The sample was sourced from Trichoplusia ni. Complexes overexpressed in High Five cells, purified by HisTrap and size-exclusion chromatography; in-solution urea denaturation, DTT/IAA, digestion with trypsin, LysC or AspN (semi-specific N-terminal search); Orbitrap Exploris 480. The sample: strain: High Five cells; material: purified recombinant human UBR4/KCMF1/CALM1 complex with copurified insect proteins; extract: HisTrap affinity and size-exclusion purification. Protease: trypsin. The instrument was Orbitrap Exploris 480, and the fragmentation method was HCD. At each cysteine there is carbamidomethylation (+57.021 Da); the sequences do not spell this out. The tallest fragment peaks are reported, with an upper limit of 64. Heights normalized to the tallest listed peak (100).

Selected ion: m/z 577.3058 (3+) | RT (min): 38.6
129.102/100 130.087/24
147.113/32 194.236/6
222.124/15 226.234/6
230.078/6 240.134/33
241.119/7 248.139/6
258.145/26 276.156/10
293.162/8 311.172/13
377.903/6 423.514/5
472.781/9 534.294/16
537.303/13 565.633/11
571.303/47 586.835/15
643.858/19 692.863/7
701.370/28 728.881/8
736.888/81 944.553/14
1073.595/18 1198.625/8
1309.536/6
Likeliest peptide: EKADNVEIARQSIEK
Match probability: 0.99
Mods: none
Formula: C72H124N22O27
Explained intensity: 86%
Bond coverage: 9 of 14
Protein's organism: Trichoplusia ni
Precursor neutral mass: 1728.896 Da
Order taken from the database: I8-I13
Marked peaks: y1-H2O+ 129.102 | y1-NH3+ 130.087 | y1+ 147.113 | int DN 230.078 | b2-H2O+ 240.134 | b2-NH3+ 241.119 | b2+ 258.145 | y2+ 276.156 | b3-H2O+ 311.172 | y8++ 472.781 | y14+++ 534.294 | y9++ 537.303 | precursor-H2O+++ 571.303 | y10++ 586.835 | y11++ 643.858 | y12-NH3++ 692.863 | y12++ 701.370 | y13++ 736.888 | y8+ 944.553 | y9+ 1073.595